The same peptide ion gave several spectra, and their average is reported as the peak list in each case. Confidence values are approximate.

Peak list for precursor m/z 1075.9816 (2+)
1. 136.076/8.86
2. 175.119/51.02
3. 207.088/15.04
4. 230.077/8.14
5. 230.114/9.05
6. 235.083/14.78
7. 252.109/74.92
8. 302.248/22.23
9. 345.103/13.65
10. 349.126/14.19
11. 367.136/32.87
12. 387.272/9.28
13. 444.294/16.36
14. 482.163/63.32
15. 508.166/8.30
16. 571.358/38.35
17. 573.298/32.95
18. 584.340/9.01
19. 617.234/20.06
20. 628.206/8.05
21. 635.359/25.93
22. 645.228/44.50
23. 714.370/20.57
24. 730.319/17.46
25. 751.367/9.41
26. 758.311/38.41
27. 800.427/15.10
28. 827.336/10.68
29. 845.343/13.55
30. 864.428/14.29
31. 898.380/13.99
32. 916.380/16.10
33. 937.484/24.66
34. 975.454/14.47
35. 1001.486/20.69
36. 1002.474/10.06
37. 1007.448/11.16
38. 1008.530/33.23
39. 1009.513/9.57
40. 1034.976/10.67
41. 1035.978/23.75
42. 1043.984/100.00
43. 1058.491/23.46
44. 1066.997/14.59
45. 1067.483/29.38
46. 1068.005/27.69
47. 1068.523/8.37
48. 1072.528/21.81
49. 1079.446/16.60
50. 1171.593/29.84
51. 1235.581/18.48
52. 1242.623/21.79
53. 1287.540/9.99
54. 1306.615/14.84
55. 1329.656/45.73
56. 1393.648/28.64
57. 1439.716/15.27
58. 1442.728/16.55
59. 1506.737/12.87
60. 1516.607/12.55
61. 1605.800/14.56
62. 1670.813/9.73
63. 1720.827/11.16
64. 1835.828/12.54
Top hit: HNDDYLSAYAHNDTM[Oxidation]LVR (confidence 99%)
Monoisotopic mass: 2149.9487 Da | Bond coverage: 14 of 17 | Taxon: Escherichia coli | Residues whose order the peaks leave open: N12-D13, T14-M15, L16-V17
Fragment matches:
1. 136.076/8.86 imm(Y)
2. 175.119/51.02 y1
3. 207.088/15.04 unassigned
4. 230.077/8.14 ND internal
5. 230.114/9.05 unassigned
6. 235.083/14.78 b2-NH3
7. 252.109/74.92 b2
8. 302.248/22.23 unassigned
9. 345.103/13.65 NDD internal
10. 349.126/14.19 b3-H2O
11. 367.136/32.87 b3
12. 387.272/9.28 y3
13. 444.294/16.36 unassigned
14. 482.163/63.32 b4
15. 508.166/8.30 NDDY internal
16. 571.358/38.35 y5-CH4SO
17. 573.298/32.95 unassigned
18. 584.340/9.01 unassigned
19. 617.234/20.06 a5
20. 628.206/8.05 b5-NH3
21. 635.359/25.93 y5
22. 645.228/44.50 b5
23. 714.370/20.57 unassigned
24. 730.319/17.46 a6
25. 751.367/9.41 unassigned
26. 758.311/38.41 b6
27. 800.427/15.10 y7-CH4SO
28. 827.336/10.68 b7-H2O
29. 845.343/13.55 b7
30. 864.428/14.29 y7
31. 898.380/13.99 b8-H2O
32. 916.380/16.10 b8
33. 937.484/24.66 y8-CH4SO
34. 975.454/14.47 y17-CH4SO^2
35. 1001.486/20.69 y8
36. 1002.474/10.06 y8+i
37. 1007.448/11.16 y17^2
38. 1008.530/33.23 y9-CH4SO
39. 1009.513/9.57 unassigned
40. 1034.976/10.67 unassigned
41. 1035.978/23.75 unassigned
42. 1043.984/100.00 precursor-CH4SO^2
43. 1058.491/23.46 unassigned
44. 1066.997/14.59 unassigned
45. 1067.483/29.38 unassigned
46. 1068.005/27.69 unassigned
47. 1068.523/8.37 unassigned
48. 1072.528/21.81 y9
49. 1079.446/16.60 b9
50. 1171.593/29.84 y10-CH4SO
51. 1235.581/18.48 y10
52. 1242.623/21.79 y11-CH4SO
53. 1287.540/9.99 b11
54. 1306.615/14.84 y11
55. 1329.656/45.73 y12-CH4SO
56. 1393.648/28.64 y12
57. 1439.716/15.27 unassigned
58. 1442.728/16.55 y13-CH4SO
59. 1506.737/12.87 y13
60. 1516.607/12.55 b13
61. 1605.800/14.56 y14-CH4SO
62. 1670.813/9.73 unassigned
63. 1720.827/11.16 y15-CH4SO
64. 1835.828/12.54 unassigned

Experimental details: The material is from Escherichia coli. Fragmentation by HCD.